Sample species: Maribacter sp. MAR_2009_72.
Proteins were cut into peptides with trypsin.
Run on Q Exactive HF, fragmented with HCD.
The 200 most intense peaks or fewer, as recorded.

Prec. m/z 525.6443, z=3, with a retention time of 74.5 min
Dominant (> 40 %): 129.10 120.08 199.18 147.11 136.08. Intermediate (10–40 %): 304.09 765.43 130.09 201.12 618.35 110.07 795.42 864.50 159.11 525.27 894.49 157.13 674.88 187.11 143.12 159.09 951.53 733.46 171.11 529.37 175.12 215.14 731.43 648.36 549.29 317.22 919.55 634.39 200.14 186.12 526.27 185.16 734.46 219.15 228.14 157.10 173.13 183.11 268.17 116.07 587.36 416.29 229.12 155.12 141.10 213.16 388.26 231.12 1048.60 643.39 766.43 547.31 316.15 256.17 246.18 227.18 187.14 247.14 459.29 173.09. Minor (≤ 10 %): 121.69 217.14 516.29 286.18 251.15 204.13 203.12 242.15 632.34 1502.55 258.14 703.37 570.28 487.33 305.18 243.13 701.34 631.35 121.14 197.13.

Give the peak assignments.
147.11 = y1, 246.18 = y2, 317.22 = y3, 159.11 = y3^2+, 416.29 = y4, 529.37 = y5, 733.46 = y7, 1048.60 = y10, 674.88 = y13^2+, 227.18 = b2, 129.10 = y1-H2O, 130.09 = y1-NH3, 516.29 = y10-NH3^2+, 199.18 = a2, 316.15 = ESV internal, 120.08 = imm(F), 734.46 = y7 iso1

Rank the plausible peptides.
IIDGKESVGFLVAVK, probability 99%

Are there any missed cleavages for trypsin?
It contains 1, located after K5.

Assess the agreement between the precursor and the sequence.
The deviation from the calculated m/z of 525.6433 is +2.0 ppm.

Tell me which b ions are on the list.
b2.

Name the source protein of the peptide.
Dihydrolipoyllysine-residue succinyltransferase component of 2-oxoglutarate dehydrogenase complex (CJ263_04475, A0A223V2A8, Maribacter cobaltidurans), residues 390 to 404.